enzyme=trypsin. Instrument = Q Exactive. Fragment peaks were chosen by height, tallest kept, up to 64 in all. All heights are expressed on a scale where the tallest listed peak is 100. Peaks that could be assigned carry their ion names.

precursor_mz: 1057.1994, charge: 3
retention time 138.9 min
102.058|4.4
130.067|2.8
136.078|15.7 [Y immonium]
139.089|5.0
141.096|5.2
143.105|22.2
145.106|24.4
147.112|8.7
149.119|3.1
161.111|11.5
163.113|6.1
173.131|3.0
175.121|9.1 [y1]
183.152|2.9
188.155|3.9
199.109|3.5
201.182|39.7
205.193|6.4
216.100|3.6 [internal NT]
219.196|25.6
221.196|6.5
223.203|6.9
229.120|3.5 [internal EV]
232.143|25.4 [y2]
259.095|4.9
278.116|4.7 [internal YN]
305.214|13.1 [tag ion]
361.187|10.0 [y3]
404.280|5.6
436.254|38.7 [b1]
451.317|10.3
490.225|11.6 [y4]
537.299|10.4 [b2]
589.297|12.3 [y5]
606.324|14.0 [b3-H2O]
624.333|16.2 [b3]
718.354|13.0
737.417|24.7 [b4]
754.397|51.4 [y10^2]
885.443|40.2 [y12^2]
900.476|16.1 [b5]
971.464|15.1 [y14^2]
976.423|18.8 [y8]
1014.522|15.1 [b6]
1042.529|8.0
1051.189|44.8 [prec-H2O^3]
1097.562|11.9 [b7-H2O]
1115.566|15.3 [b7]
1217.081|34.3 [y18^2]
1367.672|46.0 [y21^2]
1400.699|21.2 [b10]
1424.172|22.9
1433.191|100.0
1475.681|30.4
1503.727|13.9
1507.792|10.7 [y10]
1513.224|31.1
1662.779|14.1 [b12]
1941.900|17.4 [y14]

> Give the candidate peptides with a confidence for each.
[iTRAQ8plex]-MTSIYNTIGDFDVK[iTRAQ8plex]EEEVEEGR, probability 0.99

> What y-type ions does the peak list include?
y1, y2, y3, y4, y5, y8, y10, y12, y14, y18 and y21.